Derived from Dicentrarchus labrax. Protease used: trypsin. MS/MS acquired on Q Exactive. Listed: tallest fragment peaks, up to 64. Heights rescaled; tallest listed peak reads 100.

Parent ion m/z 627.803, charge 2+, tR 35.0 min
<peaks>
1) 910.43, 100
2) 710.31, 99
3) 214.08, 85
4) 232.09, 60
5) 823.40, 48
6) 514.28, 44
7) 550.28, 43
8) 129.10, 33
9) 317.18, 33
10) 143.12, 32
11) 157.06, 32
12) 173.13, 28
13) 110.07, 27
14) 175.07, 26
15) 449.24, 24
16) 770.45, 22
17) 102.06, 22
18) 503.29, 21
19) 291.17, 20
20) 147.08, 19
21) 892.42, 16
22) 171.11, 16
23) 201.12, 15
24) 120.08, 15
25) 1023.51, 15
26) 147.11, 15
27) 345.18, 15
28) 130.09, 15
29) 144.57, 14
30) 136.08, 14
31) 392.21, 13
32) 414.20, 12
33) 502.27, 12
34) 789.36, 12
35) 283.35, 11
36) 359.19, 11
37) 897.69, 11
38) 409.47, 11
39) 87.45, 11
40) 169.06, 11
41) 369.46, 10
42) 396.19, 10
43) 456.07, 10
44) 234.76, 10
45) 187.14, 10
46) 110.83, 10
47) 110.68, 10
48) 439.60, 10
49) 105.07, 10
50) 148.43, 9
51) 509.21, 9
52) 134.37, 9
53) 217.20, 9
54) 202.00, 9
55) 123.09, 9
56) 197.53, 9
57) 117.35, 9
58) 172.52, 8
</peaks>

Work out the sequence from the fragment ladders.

The precursor ion at m/z 627.803 carries charge 2+, so its neutral mass is 1253.591 Da.

The y series is read from the C-terminus and starts from water plus a proton (19.018):
y1 147.11: +128.09 = K
y3 291.17: +144.06 = a gap that could be G + S
y4 392.21: +101.04 = T
y5 449.24: +57.03 = G
y6 550.28: +101.04 = T
y7 710.31: +160.03 = C(+57.02)
y8 823.40: +113.09 = L/I
y9 910.43: +87.03 = S
y10 1023.51: +113.08 = L/I
The whole peptide (MH+) lies 231.09 above the last y ion, matching an unassigned stretch

b-ion series, N-terminus onward, starting at 1.007 (a proton):
b2 175.07: +174.06 = possibly S + S
b3 232.09: +57.02 = G
b4 345.18: +113.09 = L/I

Sequence with mass gaps: (174.06 Da)GLSLC[Carbamidomethyl]TGT(144.06 Da)K. L stands for leucine or isoleucine, which have the same mass.

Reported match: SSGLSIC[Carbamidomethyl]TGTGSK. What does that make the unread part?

Gap 174.06 -> SS (174.064)
Gap 144.06 -> GS (144.053)
Total: 1253.592 Da calculated, 1253.591 Da from the precursor.

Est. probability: 99%
Ion assignments:
147.11  y1+
291.17  y3+
392.21  y4+
449.24  y5+
550.28  y6+
710.31  y7+
823.40  y8+
910.43  y9+
1023.51  y10+
175.07  b2+
232.09  b3+
345.18  b4+
129.10  y1-H2O+
130.09  y1-NH3+
892.42  y9-H2O+
157.06  b2-H2O+
214.08  b3-H2O+
414.20  b5-H2O+
147.08  a2+
317.18  a4+
143.12  internal GL-CO
171.11  internal GL
173.13  internal LS-CO
201.12  internal LS